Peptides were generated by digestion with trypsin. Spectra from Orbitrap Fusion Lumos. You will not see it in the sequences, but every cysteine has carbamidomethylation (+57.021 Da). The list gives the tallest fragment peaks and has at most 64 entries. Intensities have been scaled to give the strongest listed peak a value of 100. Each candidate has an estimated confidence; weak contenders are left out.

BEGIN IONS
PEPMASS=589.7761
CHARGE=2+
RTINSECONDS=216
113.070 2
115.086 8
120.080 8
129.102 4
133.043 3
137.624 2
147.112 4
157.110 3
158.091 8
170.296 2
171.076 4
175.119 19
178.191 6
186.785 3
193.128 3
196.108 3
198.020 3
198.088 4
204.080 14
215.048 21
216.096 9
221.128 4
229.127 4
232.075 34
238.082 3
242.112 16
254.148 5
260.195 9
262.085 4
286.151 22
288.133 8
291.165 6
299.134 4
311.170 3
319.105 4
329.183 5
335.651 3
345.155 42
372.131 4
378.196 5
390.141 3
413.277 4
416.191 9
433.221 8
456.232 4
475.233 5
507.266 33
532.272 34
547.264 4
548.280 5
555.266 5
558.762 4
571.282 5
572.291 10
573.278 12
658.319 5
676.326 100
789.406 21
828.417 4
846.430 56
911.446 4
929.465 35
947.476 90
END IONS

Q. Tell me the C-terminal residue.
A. K, lysine.

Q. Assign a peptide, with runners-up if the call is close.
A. ACTGLSGPGSGSK (high, 99%)

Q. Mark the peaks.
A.
y1-18 129.102
C(cam) immonium 133.043
y1 147.112
a2 204.080
b2 232.075
internal SGP 242.112
internal CT 262.085
y3 291.165
internal SGPG 299.134
internal CTG 319.105
b4-18 372.131
y4 378.196
b4 390.141
y6 532.272
y7-18 571.282
y8-18 658.319
y8 676.326
y9 789.406
y10-18 828.417
y10 846.430
y11-18 929.465
y11 947.476

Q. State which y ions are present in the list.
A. y1, y3, y4, y6, y8, y9, y10 and y11.

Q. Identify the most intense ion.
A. The peak at m/z 676.326 comes from y8, that is, the last 8 residues (SGPGSGSK), charge 1+.

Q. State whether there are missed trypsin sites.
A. There are none.